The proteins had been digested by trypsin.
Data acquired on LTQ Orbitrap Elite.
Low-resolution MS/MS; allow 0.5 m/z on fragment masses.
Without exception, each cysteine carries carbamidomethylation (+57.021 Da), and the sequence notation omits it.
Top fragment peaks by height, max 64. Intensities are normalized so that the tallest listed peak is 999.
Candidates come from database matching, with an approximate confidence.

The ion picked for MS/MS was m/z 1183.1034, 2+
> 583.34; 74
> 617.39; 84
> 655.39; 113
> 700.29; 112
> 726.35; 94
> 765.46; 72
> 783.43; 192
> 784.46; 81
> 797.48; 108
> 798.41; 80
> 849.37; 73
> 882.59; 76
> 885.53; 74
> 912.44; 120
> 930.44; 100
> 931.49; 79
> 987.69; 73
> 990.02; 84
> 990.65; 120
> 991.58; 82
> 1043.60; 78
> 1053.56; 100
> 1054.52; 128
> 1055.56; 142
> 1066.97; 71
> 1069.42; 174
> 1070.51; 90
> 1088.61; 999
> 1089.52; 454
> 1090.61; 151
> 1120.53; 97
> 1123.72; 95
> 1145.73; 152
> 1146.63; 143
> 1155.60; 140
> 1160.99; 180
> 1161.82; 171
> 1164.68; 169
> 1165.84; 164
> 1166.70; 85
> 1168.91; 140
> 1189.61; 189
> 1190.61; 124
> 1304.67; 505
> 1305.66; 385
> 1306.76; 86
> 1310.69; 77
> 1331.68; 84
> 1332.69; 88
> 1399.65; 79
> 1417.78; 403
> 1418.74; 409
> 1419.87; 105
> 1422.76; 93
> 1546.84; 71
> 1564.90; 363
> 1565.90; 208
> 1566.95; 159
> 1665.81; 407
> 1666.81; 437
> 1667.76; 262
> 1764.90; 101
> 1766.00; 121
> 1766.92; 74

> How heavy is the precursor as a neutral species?
A neutral mass of 2364.192 Da follows from (m/z − 1.00728) × 2.

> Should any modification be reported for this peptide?
No.

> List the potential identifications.
TLGDTLVTFIDTPGHAAFTTMR, good

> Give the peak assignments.
583.34 b6-H2O
655.39 y5
726.35 y6
797.48 y7
990.02 y18²⁺
991.58 y9
1043.60 b10-H2O
1088.61 y10
1089.52 y10 13C
1189.61 y11
1190.61 y11 13C
1304.67 y12
1305.66 y12 13C
1399.65 y13-H2O
1417.78 y13
1418.74 y13 13C
1546.84 y14-H2O
1564.90 y14
1565.90 y14 13C
1665.81 y15
1666.81 y15 13C
1764.90 y16
1766.00 y16 13C

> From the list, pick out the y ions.
y5, y6, y7, y9, y10, y11, y12, y13, y14, y15, y16 and y18.